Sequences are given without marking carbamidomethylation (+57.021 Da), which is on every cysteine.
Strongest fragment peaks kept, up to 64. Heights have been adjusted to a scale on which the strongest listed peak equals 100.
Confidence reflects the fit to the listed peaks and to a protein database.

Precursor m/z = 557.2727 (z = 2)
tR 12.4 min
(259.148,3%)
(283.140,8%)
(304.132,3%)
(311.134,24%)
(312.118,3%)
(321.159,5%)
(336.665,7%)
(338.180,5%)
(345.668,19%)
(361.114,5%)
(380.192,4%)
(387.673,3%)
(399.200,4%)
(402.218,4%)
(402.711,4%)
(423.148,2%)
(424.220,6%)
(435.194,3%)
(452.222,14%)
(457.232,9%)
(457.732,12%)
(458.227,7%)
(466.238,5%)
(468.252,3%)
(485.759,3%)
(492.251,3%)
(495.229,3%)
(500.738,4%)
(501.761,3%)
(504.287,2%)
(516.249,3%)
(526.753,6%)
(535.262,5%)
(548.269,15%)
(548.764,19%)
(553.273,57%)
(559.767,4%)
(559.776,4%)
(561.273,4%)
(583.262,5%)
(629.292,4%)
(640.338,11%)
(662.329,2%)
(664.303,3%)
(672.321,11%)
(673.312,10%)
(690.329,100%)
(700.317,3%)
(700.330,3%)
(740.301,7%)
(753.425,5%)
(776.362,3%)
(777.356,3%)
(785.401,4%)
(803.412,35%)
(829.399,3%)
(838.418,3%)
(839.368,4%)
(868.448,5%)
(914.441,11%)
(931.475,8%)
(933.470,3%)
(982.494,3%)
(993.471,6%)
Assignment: MNDLHEVQK
Confidence: 0.90
Modifications: none
Elemental formula: C46H76N14O16S
Calculated monoisotopic mass: 1112.5284 Da
Error: +2.2 ppm
Intensity explained: 13%
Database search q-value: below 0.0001
Measured neutral mass: 1112.531 Da
Order not shown by the fragments: H5-E6, Q8-K9
Assigned peaks: 361.114: b3; 548.269: precursor-H2O++; 548.764: precursor-NH3++; 640.338: y5; 740.301: b6; 753.425: y6; 839.368: b7; 868.448: y7; 982.494: y8

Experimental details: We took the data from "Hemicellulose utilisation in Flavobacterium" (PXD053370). Sample source (organism): Flavobacterium sp. F52. Recorded for this sample: strain: DSM2064 (UW101); material: whole cells; medium: minimal A medium with xyloglucan. Digestion was done with trypsin. MS/MS acquired on Orbitrap Fusion.